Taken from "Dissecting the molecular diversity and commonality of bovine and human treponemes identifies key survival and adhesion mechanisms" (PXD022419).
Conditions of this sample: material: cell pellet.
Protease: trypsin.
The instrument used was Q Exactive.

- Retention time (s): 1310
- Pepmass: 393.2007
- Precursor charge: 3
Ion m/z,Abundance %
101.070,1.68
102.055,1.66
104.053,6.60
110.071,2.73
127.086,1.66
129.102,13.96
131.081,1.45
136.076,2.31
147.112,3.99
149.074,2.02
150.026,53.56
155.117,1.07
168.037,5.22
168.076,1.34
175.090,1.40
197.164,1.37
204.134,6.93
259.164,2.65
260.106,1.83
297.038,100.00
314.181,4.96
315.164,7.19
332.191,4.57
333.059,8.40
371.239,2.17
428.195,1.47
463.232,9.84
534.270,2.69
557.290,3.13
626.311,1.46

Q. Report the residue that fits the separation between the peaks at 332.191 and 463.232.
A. The interval measures 131.041 and matches methionine (M), residue mass 131.040.

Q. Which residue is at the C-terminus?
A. Lysine (K).

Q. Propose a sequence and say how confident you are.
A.
1. KLAEDSAMQGK, 99%

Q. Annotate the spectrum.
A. Imm-Q (101.070); Imm-E (102.055); Imm-M (104.053); y1-H2O (129.102); y1 (147.112); y2 (204.134); y3-H2O (314.181); y3-NH3 (315.164); y3 (332.191); y4 (463.232); y5 (534.270); b5 (557.290); b6-H2O (626.311)